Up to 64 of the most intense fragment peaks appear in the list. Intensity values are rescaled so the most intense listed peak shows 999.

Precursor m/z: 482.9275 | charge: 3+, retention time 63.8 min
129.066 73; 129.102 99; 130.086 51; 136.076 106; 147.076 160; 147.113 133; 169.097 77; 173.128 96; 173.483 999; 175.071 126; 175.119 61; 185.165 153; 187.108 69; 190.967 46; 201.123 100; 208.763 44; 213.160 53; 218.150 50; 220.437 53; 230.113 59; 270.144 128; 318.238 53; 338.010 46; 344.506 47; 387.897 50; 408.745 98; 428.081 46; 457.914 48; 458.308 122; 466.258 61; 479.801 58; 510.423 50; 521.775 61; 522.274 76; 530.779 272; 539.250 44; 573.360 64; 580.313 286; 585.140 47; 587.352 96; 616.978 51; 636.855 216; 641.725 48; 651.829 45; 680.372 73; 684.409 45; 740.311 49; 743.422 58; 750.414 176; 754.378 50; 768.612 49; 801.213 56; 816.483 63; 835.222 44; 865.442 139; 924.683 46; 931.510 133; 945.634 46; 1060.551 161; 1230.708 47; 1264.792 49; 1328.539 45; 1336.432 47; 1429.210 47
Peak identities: 147.113: y_1 +K | 218.150: y_2 +A | 573.360: y_5 +IEL | 816.483: y_7 +DK | 408.745: y_7^2+ | 931.510: y_8 +D | 466.258: y_8^2+ | 1060.551: y_9 +E | 530.779: y_9^2+ | 580.313: y_10^2+ +V | 636.855: y_11^2+ +L | 680.372: y_12^2+ +S | 175.071: b_2 +SS | 129.102: y_1-18 | 130.086: y_1-17 | 201.123: y_2-17 | 521.775: y_9-18^2+ | 270.144: b_3-18 | 147.076: a_2 | 522.274: y_9-18^2+ iso1
Likeliest peptide: SSLVEDDKIELAK
ID confidence: 99%
Mods: none
Error: -0.5 ppm
Matched intensity: 39%
Cleavages seen: 9 of 12
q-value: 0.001
Precursor neutral mass: 1445.761 Da
Peptide ends: one end was not made by the enzyme

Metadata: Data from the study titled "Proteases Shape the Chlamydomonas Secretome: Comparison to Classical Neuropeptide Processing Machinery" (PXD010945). Taxon: Chlamydomonas reinhardtii. Conditions of this sample: material: soluble secretome of mating gametes; extract: SDS-PAGE gel slice, tryptic digest. Peptides were produced with trypsin as the protease. Recorded with HCD fragmentation (instrument: Orbitrap Fusion).